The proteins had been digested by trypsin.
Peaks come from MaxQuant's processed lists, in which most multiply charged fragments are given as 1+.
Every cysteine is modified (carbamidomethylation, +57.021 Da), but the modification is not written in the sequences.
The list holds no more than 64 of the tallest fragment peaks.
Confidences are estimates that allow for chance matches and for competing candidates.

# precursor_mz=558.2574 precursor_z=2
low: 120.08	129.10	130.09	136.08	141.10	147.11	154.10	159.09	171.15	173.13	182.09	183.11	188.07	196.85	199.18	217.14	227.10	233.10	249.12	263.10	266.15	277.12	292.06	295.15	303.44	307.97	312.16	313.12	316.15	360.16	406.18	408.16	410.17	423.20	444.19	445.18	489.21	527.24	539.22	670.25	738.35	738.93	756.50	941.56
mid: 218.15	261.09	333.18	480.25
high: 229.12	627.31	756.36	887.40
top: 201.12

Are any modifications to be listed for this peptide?
The answer is no.

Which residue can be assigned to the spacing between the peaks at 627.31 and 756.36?
gap=129.05; residue=glutamate (E); residue mass=129.04

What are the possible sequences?
DLMEFFDAK (very strong, 99%)

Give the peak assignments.
ion	m/z
F immonium	120.08
y1-H2O	129.10
y1-NH3	130.09
y1	147.11
a2	201.12
y2	218.15
b2	229.12
internal ME-CO	233.10
internal ME	261.09
internal FD	263.10
y3-NH3	316.15
y3	333.18
b3	360.16
internal MEF	408.16
internal FFD	410.17
y4	480.25
b4	489.21
internal EFFD	539.22
y5	627.31
y6-H2O	738.35
y6	756.36
y7	887.40

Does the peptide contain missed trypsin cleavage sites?
Missed sites: 0.